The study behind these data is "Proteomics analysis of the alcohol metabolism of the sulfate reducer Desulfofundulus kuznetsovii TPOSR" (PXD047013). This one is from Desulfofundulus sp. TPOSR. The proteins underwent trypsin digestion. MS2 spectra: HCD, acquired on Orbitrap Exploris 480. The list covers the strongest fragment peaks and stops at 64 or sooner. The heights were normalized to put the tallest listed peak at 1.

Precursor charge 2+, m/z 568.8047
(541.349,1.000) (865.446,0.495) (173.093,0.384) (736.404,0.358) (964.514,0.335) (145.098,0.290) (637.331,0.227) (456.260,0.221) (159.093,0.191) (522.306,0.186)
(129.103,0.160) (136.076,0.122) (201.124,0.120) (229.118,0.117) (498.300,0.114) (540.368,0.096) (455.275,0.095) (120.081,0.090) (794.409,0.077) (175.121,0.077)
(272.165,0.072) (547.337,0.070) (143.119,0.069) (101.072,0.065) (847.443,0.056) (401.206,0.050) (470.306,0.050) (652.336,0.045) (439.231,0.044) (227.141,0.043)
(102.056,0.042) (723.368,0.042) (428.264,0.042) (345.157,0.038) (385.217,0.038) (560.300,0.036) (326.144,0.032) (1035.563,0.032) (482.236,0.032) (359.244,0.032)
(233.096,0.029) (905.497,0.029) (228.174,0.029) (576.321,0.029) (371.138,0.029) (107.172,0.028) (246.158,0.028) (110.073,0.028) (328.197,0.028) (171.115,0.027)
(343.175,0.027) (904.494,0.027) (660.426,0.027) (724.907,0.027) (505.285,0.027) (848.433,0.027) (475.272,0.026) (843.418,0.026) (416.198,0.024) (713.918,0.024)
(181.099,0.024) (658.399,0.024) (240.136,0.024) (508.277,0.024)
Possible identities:
#1 TAVEVDYLAR - 0.99
Chemical formula: C50H81N13O17
Cleavage: one end was not made by the enzyme
Order taken from the database: none
Peak assignments:
865.446  y7
173.093  b2
736.404  y6
964.514  y8
145.098  a2
637.331  y5
522.306  y4
136.076  immonium Y
201.124  int(VE-CO)
229.118  int(VE)
175.121  y1
272.165  b3
143.119  int(AV-CO)
847.443  y7-H2O
401.206  b4
102.056  immonium E
560.300  precursor-NH3²⁺
1035.563  y9
359.244  y3
246.158  y2
171.115  int(AV)
505.285  y4-NH3
848.433  y7-NH3